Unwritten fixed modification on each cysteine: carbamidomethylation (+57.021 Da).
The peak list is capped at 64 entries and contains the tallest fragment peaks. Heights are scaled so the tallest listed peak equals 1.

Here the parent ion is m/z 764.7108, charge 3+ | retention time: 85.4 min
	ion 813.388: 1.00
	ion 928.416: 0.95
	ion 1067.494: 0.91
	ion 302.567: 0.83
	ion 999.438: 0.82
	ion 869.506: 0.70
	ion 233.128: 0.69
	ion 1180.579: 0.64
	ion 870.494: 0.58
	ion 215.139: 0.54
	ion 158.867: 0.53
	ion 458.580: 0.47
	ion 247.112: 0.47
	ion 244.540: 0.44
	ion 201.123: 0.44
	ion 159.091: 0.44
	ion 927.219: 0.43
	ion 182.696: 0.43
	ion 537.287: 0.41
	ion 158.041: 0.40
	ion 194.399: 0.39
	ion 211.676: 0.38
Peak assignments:
201.123 b(2)
537.287 y(4)
813.388 y(6)
928.416 y(7)
999.438 y(8)
1067.494 b(10)
1180.579 b(11)
Best candidate: ISVGTEHIDDIIADFEQSFR (prob. 0.90)
Mass error: +1.6 ppm
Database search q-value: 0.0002
Precursor neutral mass: 2291.111 Da
Order not shown by the fragments: I1-S2, V3-D10, F15-E16, Q17-R20

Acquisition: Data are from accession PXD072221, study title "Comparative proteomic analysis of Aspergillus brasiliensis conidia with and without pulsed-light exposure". Organism: Aspergillus brasiliensis CBS 101740. Sample details: strain: CBS 101740; material: conidia; treatment: untreated control; dose: 0 J/cm2. Enzyme used for proteolysis: trypsin. Tandem mass spectra were obtained on Q Exactive HF.